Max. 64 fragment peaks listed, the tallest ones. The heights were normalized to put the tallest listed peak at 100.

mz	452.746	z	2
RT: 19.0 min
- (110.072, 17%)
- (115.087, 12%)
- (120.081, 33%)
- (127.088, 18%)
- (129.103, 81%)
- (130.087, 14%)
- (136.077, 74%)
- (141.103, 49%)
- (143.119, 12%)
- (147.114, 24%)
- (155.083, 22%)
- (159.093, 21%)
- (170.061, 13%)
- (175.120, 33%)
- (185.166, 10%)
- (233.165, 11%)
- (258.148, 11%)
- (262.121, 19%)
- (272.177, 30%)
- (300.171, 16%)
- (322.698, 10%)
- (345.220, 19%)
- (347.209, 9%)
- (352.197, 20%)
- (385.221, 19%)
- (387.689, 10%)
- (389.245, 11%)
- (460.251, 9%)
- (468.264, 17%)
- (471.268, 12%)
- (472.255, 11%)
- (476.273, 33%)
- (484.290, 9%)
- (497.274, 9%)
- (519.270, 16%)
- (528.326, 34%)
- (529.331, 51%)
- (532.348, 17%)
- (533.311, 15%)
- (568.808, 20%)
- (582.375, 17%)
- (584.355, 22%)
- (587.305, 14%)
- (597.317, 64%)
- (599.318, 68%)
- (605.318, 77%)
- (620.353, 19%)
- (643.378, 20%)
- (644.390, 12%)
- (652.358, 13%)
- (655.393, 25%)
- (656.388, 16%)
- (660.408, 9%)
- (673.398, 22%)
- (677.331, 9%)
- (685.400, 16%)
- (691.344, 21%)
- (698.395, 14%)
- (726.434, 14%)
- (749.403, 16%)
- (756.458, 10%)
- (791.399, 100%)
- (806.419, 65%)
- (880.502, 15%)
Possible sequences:
- IWESLEK, confident, 99%
PTMs: none
Molecular formula: C42H65N9O13
Calculated mass: 903.4702 Da
Backbone bonds with an ion: 5 of 6
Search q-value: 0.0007
Species: Acididesulfobacillus acetoxydans
Order taken from the database: L5-E6
What each peak is:
129.10 y1-H2O
130.09 y1-NH3
147.11 y1
159.09 Imm-W
258.15 y2-H2O
272.18 a2
300.17 b2
387.69 y6-NH3++
389.25 y3
476.27 y4
587.31 y5-H2O
605.32 y5
791.40 y6

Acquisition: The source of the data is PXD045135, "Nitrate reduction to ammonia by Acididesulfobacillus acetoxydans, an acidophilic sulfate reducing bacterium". Taxonomy: Acididesulfobacillus acetoxydans. Sample conditions: strain: DSM 29876; material: cells; medium: anoxic basal medium with glycerol and yeast extract; time: mid-exponential phase; treatment: nitrate as electron acceptor (20 mM nitrate). Proteolytic enzyme: trypsin. The instrument was Orbitrap Exploris 480, and the fragmentation method was HCD.